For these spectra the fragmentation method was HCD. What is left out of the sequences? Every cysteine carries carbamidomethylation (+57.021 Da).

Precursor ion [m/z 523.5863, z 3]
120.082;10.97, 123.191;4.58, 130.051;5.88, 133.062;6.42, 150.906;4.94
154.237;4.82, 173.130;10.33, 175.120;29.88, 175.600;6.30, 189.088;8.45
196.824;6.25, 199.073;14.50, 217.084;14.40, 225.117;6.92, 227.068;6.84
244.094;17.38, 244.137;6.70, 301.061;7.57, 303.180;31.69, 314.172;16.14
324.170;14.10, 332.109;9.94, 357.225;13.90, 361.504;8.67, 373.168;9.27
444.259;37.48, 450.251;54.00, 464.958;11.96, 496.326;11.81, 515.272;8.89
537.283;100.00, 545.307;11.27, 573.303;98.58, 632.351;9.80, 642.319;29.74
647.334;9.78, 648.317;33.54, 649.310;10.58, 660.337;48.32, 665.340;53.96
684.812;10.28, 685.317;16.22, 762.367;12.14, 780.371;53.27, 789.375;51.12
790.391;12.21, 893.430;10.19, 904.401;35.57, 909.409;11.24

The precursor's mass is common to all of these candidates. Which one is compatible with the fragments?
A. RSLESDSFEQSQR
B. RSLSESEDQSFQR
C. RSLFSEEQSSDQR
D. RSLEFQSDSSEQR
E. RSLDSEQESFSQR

B, that is, RSLSESEDQSFQR. b and y ions matched: 5 for A, 14 for B, 4 for C, 4 for D and 5 for E.

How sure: secure, 99%
Peak assignments: 537.283 is y4, 573.303 is b5, 450.251 is y3, 665.340 is y5, 780.371 is y6, 789.375 is b7, 660.337 is b6, 444.259 is b4, 904.401 is b8, 648.317 is y5-NH3, 303.180 is y2, 175.120 is y1, 642.319 is b6-H2O, 244.094 is int. DQ, 199.073 is int. SE-H2O, 217.084 is int. SE, 324.170 is y5-H2O^2+, 357.225 is b3, 762.367 is y6-H2O, 545.307 is a5, 909.409 is y7, 120.082 is imm F, 332.109 is int. SED, 647.334 is y5-H2O, 189.088 is int. SE-CO, 244.137 is b2